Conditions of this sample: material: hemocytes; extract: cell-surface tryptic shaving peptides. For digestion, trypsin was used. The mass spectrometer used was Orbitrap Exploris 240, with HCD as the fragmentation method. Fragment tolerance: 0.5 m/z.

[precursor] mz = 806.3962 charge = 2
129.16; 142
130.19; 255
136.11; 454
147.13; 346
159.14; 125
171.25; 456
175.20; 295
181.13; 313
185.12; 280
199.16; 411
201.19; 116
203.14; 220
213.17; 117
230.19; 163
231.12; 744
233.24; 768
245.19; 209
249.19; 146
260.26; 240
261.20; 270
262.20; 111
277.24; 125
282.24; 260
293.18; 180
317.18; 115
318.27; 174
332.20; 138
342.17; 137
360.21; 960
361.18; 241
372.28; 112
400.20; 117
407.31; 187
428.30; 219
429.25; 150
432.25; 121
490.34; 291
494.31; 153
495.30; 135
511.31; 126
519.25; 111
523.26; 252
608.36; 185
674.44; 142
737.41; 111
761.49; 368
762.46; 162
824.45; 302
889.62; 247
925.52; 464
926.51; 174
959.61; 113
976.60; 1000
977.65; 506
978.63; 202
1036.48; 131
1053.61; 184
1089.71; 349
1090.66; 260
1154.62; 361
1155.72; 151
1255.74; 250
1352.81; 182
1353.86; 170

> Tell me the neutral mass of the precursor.
1610.778 Da. Working: subtract the proton mass 1.00728 from the m/z, then multiply by 2.

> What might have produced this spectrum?
DDEYISQSAITTIR (firm)

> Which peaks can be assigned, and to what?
{"175.20": "y(1)", "490.34": "y(4)", "674.44": "y(6)", "761.49": "y(7)", "889.62": "y(8)", "976.60": "y(9)", "1089.71": "y(10)", "231.12": "b(2)", "360.21": "b(3)", "523.26": "b(4)", "959.61": "y(9)-NH3", "213.17": "b(2)-H2O", "342.17": "b(3)-H2O", "203.14": "a(2)", "332.20": "a(3)", "608.36": "a(5)", "372.28": "y(3)-NH3 or y(7)-H2O^2", "136.11": "Imm-Y", "361.18": "b(3) M+1", "762.46": "y(7) M+1", "977.65": "y(9) M+1", "1090.66": "y(10) M+1"}

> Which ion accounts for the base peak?
The annotation at m/z 976.60 is y(9), which stands for the last 9 residues (SQSAITTIR), charge 1+.

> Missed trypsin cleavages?
None present.

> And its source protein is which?
Rab GDP dissociation inhibitor (411765, A0A7M7R9B8), residues 193 to 206.